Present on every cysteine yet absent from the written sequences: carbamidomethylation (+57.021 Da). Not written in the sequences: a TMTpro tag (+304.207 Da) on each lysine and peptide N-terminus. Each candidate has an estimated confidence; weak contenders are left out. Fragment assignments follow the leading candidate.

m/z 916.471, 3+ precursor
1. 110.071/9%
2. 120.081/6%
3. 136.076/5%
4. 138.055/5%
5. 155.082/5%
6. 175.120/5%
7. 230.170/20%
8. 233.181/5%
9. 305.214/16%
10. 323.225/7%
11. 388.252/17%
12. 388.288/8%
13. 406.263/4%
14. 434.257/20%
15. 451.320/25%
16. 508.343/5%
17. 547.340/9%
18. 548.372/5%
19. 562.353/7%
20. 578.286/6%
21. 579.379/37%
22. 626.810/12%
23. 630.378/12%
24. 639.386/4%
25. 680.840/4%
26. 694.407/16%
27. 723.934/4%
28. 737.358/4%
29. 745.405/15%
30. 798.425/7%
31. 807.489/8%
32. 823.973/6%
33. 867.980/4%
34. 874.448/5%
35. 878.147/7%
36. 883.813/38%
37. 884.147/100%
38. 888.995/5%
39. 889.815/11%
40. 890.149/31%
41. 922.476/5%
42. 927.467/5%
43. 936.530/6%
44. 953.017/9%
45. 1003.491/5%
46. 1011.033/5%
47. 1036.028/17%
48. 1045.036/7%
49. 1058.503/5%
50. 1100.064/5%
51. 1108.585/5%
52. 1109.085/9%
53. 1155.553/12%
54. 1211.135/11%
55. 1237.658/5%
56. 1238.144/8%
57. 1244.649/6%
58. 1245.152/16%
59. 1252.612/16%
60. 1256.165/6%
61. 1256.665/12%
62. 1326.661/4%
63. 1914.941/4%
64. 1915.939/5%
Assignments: 305.214 cleaved tag, 406.263 a1, 434.257 b1, 451.320 y1, 547.340 b2, 562.353 y2-NH3, 579.379 y2, 630.378 b3-H3PO4, 694.407 y3, 723.934 y9++, 745.405 b4-H3PO4, 807.489 y4, 823.973 y11++, 874.448 b5-H3PO4, 883.813 parent-H3PO4+++, 884.147 parent-H3PO4+++ iso1, 936.530 y5, 953.017 y13++, 1003.491 b6-H3PO4, 1036.028 b15-H3PO4++, 1100.064 b16-H3PO4++, 1108.585 y16-H3PO4++, 1109.085 y16-H3PO4++ iso1
Sequence: ELT[Phospho]DEEAERLQLEIDQK [99%]
Modifications: phosphorylation on T3; Calculated mass: 2746.3923 Da; Intensity explained: 53%; Cleavages seen: 10 of 16; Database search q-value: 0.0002; Observed mass: 2746.391 Da

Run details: Species: Homo sapiens. Protease used: trypsin. Recorded with HCD fragmentation (instrument: Orbitrap Exploris 480).